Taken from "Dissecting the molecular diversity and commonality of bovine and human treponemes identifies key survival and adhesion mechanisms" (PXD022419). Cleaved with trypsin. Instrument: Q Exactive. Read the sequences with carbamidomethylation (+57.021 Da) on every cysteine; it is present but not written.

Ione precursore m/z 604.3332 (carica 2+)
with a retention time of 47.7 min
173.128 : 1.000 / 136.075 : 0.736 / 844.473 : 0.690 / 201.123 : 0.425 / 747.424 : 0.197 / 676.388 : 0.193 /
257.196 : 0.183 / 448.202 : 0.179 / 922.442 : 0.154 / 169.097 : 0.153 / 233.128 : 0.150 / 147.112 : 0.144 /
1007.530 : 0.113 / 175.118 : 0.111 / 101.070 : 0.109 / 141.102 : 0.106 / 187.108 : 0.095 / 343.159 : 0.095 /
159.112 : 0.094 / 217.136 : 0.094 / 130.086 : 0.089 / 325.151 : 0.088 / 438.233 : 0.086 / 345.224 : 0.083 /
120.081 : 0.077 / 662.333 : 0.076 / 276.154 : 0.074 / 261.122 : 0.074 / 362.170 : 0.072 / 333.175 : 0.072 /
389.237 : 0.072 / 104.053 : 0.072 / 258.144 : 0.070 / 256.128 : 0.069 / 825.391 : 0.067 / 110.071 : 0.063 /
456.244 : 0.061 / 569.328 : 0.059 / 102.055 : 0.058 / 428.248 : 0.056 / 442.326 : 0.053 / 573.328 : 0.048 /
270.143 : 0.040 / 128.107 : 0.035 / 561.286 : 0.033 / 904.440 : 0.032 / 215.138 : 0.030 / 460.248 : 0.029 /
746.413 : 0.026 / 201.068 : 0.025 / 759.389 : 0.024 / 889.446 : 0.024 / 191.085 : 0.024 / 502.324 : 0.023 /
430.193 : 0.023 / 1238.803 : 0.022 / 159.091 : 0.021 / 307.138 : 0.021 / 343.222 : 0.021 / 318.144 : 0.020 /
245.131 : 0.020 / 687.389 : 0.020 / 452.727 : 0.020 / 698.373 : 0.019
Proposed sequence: TVYPASSILEK
Posterior probability: 0.99
Formula: C55H90N12O18
Theoretical neutral mass: 1206.6496 Da
Precursor mass error: +1.9 ppm
Intensity explained: 65%
Bonds covered: 8 of 10
Precursor neutral mass: 1206.652 Da
Matched peaks:
ion	m/z
imm. E	102.06
y1-NH3	130.09
imm. Y	136.08
PA-CO internal	141.10
y1	147.11
PA internal	169.10
a2	173.13
b2	201.12
YP-CO internal	233.13
PAS internal	256.13
y2-H2O	258.14
YP internal	261.12
y2	276.15
PASS internal	343.16
y3	389.24
PASSI internal	456.24
y4	502.32
PASSIL internal	569.33
y6	676.39
y7	747.42
y8	844.47
y9	1007.53